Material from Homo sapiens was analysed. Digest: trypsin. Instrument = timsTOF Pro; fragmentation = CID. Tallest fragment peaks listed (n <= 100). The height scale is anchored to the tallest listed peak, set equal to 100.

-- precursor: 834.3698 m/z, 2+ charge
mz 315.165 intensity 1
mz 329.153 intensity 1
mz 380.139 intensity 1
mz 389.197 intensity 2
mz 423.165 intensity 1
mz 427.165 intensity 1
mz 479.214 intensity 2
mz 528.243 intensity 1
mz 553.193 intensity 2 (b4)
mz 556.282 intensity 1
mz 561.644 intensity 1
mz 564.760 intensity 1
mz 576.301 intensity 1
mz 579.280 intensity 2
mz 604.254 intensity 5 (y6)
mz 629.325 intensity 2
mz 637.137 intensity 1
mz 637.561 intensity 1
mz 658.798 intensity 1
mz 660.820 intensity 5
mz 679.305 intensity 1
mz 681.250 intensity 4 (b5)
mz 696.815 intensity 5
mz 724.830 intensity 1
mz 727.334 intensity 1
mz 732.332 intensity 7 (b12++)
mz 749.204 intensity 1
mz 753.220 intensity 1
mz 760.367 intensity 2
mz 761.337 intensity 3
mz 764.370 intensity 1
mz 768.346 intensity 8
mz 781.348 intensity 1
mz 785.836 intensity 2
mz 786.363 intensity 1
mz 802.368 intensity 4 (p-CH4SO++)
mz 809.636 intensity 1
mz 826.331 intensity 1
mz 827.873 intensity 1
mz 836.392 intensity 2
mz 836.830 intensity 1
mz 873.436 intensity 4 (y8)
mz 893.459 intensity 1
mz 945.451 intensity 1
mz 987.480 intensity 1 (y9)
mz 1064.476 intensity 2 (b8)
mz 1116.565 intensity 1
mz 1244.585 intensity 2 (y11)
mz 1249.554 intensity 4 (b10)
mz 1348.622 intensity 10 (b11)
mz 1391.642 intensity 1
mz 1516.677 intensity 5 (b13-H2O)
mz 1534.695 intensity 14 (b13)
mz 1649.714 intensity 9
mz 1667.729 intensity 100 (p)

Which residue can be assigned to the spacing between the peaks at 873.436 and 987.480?
gap=114.044; residue=asparagine (N); residue mass=114.043

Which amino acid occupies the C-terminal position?
Aspartate, symbol D.

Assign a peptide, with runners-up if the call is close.
FEM[+15.9949]EQNLRQGVDAD 0.99

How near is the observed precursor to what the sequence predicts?
Against the calculated m/z of 834.3701, the error is -0.4 ppm.

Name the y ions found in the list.
y6, y8, y9 and y11.

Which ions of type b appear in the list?
b4, b5, b8, b10, b11, b12 and b13.

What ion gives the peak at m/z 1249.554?
Assignment for m/z 1249.554: b10, i.e. the first 10 residues (FEMEQNLRQG), charge 1+.